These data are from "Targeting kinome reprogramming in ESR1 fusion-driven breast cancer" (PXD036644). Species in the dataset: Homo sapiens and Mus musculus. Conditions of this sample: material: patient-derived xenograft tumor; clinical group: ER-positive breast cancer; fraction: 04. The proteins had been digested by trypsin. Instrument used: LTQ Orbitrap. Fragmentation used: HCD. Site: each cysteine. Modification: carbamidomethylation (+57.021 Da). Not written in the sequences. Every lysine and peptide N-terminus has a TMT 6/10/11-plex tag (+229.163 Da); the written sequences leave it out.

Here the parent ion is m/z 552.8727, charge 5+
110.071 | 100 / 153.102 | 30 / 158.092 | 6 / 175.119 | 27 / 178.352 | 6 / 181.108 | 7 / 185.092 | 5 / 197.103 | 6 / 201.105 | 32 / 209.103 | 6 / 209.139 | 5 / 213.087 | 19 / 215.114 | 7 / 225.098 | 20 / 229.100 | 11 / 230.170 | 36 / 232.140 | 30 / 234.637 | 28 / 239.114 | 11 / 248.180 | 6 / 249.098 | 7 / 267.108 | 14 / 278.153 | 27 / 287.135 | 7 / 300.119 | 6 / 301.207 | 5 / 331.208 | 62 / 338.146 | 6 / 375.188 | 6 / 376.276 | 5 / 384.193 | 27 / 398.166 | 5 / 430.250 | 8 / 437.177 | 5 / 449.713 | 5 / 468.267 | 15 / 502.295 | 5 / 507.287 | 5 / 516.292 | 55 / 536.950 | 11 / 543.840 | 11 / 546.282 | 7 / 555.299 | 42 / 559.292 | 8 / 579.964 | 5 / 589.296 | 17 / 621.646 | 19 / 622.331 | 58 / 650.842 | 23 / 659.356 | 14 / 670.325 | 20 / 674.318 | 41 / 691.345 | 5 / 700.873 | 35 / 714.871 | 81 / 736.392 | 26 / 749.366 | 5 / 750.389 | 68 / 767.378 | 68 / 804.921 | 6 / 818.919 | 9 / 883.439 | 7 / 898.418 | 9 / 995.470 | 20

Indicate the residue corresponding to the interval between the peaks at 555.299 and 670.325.
A residue mass of 115.027, that of aspartate (D), matches the observed gap of 115.026.

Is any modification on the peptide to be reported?
No.

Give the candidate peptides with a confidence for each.
AEEDKPDGQAHEPMPDSHVGR (secure)

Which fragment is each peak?
175.119 y1
232.140 y2
331.208 y3
468.267 y4
234.637 y4++
555.299 y5
278.153 y5++
670.325 y6
767.378 y7
384.193 y7++
898.418 y8
449.713 y8++
995.470 y9
301.207 b1
430.250 b2
559.292 b3
674.318 b4
516.292 b5++
622.331 b7++
650.842 b8++
714.871 b9++
750.389 b10++
818.919 b11++
546.282 b11+++
883.439 b12++
589.296 b12+++
621.646 b13+++
158.092 y1-NH3
215.114 y2-NH3
749.366 y7-H2O
375.188 y7-H2O++
507.287 b5-H2O++
181.108 int AH-CO
185.092 int PD-CO
197.103 int SH-CO
201.105 int PM-CO
209.103 int AH
213.087 int PD
225.098 int SH
229.100 int PM
239.114 int HE-CO
249.098 int HE-H2O
267.108 int HE
300.119 int PDS
338.146 int AHE
398.166 int PDGQ
437.177 int PDSH
110.071 imm(H)
230.170 cleaved tag

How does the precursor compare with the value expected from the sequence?
Against the calculated m/z of 552.8741, the error is -2.4 ppm.